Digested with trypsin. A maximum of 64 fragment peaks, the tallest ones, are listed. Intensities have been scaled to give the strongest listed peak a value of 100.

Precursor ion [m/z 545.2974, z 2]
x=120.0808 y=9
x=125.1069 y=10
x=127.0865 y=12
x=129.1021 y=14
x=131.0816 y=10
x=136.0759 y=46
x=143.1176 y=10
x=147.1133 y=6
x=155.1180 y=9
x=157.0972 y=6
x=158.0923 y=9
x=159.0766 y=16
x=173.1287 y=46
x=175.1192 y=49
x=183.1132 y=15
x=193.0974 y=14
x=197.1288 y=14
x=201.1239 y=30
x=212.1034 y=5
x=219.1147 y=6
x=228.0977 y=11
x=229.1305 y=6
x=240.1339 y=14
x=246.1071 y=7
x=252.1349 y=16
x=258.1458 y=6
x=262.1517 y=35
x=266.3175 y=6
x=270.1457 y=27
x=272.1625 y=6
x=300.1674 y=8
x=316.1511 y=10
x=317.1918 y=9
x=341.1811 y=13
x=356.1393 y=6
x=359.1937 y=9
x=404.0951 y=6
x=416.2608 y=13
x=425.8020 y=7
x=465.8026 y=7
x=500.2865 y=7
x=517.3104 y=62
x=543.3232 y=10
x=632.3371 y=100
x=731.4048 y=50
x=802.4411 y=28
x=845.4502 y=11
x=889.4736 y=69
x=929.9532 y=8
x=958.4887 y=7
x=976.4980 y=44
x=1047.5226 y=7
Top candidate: LSSAVDTVAAR
Confidence in the match: near certain
Other candidates: none found
Elemental formula: C45H80N14O17
Precursor mass error: -2.1 ppm
Intensity explained: 71%
Protein: Midasin (PTSG_00559, F2TWU0)
Position in protein: 3348-3358
Species: Salpingoeca rosetta
Measured neutral mass: 1088.580 Da
Ions assigned:
x=120.0808 y=9 "unknown"
x=125.1069 y=10 "unknown"
x=127.0865 y=12 "unknown"
x=129.1021 y=14 "unknown"
x=131.0816 y=10 "internal SA-CO"
x=136.0759 y=46 "unknown"
x=143.1176 y=10 "unknown"
x=147.1133 y=6 "unknown"
x=155.1180 y=9 "unknown"
x=157.0972 y=6 "unknown"
x=158.0923 y=9 "y1-NH3"
x=159.0766 y=16 "internal SA"
x=173.1287 y=46 "a2"
x=175.1192 y=49 "y1"
x=183.1132 y=15 "b2-H2O"
x=193.0974 y=14 "unknown"
x=197.1288 y=14 "unknown"
x=201.1239 y=30 "b2"
x=212.1034 y=5 "unknown"
x=219.1147 y=6 "unknown"
x=228.0977 y=11 "internal SSA-H2O"
x=229.1305 y=6 "y2-NH3"
x=240.1339 y=14 "internal SAV-H2O"
x=246.1071 y=7 "internal SSA"
x=252.1349 y=16 "unknown"
x=258.1458 y=6 "internal SAV"
x=262.1517 y=35 "unknown"
x=266.3175 y=6 "unknown"
x=270.1457 y=27 "b3-H2O"
x=272.1625 y=6 "internal TVA"
x=300.1674 y=8 "y3-NH3"
x=316.1511 y=10 "internal VDT"
x=317.1918 y=9 "y3"
x=341.1811 y=13 "b4-H2O"
x=356.1393 y=6 "unknown"
x=359.1937 y=9 "b4"
x=404.0951 y=6 "unknown"
x=416.2608 y=13 "y4"
x=425.8020 y=7 "unknown"
x=465.8026 y=7 "unknown"
x=500.2865 y=7 "y5-NH3"
x=517.3104 y=62 "y5"
x=543.3232 y=10 "unknown"
x=632.3371 y=100 "y6"
x=731.4048 y=50 "y7"
x=802.4411 y=28 "y8"
x=845.4502 y=11 "unknown"
x=889.4736 y=69 "y9"
x=929.9532 y=8 "unknown"
x=958.4887 y=7 "y10-H2O"
x=976.4980 y=44 "y10"
x=1047.5226 y=7 "unknown"